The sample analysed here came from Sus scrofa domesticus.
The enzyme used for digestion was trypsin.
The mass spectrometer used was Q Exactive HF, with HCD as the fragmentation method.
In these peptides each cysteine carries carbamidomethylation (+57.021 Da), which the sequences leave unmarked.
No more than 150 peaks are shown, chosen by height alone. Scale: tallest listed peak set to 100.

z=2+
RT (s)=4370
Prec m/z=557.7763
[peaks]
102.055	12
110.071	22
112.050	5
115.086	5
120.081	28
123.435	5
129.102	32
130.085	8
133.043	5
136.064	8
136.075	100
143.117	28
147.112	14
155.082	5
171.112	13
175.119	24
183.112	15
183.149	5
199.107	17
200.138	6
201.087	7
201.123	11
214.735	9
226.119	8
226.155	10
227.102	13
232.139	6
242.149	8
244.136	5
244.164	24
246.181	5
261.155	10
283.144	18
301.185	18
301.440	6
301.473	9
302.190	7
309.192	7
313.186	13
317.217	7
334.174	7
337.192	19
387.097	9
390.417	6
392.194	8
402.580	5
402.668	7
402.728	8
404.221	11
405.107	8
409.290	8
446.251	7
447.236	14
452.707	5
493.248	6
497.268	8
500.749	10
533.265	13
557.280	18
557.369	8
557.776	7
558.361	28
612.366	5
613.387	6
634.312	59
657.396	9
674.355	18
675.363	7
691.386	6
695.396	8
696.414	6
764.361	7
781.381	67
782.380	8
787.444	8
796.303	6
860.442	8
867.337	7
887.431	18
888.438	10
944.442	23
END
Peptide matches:
- GLYFTETQR | highly likely, 90%
Calculated mass: 1113.5455 Da; Backbone bonds with an ion: 6 of 8; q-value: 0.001; Precursor neutral mass: 1113.538 Da
Marked peaks: 102.055 -> Imm-E; 120.081 -> Imm-F; 136.075 -> Imm-Y; 143.117 -> a2; 171.112 -> b2; 175.119 -> y1; 334.174 -> b3; 404.221 -> y3; 533.265 -> y4; 557.776 -> p++; 634.312 -> y5; 781.381 -> y6; 782.380 -> y6 isotope; 944.442 -> y7